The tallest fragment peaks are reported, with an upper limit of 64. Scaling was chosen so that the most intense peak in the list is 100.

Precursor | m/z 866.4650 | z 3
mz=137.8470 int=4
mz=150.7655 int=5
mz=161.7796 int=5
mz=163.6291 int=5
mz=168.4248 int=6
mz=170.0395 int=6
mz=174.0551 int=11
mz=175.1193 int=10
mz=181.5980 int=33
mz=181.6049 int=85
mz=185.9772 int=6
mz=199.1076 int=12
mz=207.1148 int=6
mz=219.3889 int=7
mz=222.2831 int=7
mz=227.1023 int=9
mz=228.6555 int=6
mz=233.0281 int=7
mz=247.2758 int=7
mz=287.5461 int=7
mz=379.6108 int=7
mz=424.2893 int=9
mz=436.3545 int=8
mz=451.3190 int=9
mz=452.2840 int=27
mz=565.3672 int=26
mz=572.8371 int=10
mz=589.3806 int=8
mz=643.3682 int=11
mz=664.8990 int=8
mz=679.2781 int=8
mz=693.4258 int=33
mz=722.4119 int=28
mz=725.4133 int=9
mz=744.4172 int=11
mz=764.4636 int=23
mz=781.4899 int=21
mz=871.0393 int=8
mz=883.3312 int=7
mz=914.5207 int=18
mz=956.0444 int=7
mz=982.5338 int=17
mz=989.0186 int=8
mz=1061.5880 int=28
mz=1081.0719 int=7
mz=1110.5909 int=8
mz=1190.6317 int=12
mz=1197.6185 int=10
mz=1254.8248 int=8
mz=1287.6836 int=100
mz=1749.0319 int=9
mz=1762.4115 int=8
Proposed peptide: [TMTpro]-FIQAW[Dioxidation]QSLPEFGITHFIAR
Conf.: 90%
Formula: C117[13C]7H182N28[15N]2O31; Explained intensity: 48%; Bond coverage: 14 of 18; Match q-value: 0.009; Organism: Mus musculus; Stretches of unproven order: G12-I13, H15-A18
Marked peaks:
mz=137.8470 int=4 = none
mz=150.7655 int=5 = none
mz=161.7796 int=5 = none
mz=163.6291 int=5 = none
mz=168.4248 int=6 = none
mz=170.0395 int=6 = none
mz=174.0551 int=11 = none
mz=175.1193 int=10 = y1
mz=181.5980 int=33 = none
mz=181.6049 int=85 = none
mz=185.9772 int=6 = none
mz=199.1076 int=12 = internal PE-CO
mz=207.1148 int=6 = none
mz=219.3889 int=7 = none
mz=222.2831 int=7 = none
mz=227.1023 int=9 = internal PE
mz=228.6555 int=6 = none
mz=233.0281 int=7 = none
mz=247.2758 int=7 = none
mz=287.5461 int=7 = none
mz=379.6108 int=7 = none
mz=424.2893 int=9 = a1
mz=436.3545 int=8 = none
mz=451.3190 int=9 = none
mz=452.2840 int=27 = b1
mz=565.3672 int=26 = b2
mz=572.8371 int=10 = none
mz=589.3806 int=8 = none
mz=643.3682 int=11 = y5
mz=664.8990 int=8 = none
mz=679.2781 int=8 = none
mz=693.4258 int=33 = b3
mz=722.4119 int=28 = none
mz=725.4133 int=9 = none
mz=744.4172 int=11 = y6
mz=764.4636 int=23 = b4
mz=781.4899 int=21 = none
mz=871.0393 int=8 = none
mz=883.3312 int=7 = none
mz=914.5207 int=18 = y8
mz=956.0444 int=7 = none
mz=982.5338 int=17 = b5
mz=989.0186 int=8 = none
mz=1061.5880 int=28 = y9
mz=1081.0719 int=7 = none
mz=1110.5909 int=8 = b6
mz=1190.6317 int=12 = y10
mz=1197.6185 int=10 = b7
mz=1254.8248 int=8 = none
mz=1287.6836 int=100 = y11
mz=1749.0319 int=9 = none
mz=1762.4115 int=8 = none

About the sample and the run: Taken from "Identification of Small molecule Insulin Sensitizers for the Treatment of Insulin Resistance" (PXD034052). Species: Mus musculus. Sample details: multiplex: pooled TMTpro-16plex channels of mixed experimental conditions. Proteolytic enzyme: trypsin. Acquisition: HCD on Orbitrap Eclipse.